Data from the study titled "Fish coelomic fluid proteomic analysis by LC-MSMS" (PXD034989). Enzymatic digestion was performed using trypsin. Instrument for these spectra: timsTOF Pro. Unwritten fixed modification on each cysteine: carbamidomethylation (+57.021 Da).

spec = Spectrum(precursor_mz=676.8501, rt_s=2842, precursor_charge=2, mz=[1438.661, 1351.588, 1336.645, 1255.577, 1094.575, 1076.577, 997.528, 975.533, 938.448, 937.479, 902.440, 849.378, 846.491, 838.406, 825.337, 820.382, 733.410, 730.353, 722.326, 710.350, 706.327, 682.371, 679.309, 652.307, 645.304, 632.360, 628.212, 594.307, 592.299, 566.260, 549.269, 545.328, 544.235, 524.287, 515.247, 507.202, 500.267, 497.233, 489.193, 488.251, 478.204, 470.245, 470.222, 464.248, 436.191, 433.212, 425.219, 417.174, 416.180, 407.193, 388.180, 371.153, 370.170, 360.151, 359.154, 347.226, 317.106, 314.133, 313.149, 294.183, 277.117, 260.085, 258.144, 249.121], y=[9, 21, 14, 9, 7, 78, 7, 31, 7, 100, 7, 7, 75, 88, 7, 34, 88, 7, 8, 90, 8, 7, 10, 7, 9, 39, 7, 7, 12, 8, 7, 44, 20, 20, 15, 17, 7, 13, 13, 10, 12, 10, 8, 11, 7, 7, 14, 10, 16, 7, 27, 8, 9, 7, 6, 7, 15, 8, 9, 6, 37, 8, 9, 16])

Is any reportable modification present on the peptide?
No.

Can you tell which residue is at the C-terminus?
It is lysine (K).

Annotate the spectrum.
- a2, 249.121
- b2, 277.117
- y3, 347.226
- b3-H2O, 360.151
- b4-H2O, 489.193
- b4, 507.202
- y5, 545.328
- y11-H2O 2+, 594.307
- y6, 632.360
- y7, 733.410
- y8, 846.491
- y9, 975.533
- y10, 1076.577

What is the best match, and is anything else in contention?
FETEITSPTLSK (secure)
Probable second peptide in the scan: GSDGVVQGEVMFK (2+), giving b3 260.085, b4 317.106, y3 425.219, b6 515.247, y4 524.287, y6 710.350, y7 838.406, y8 937.479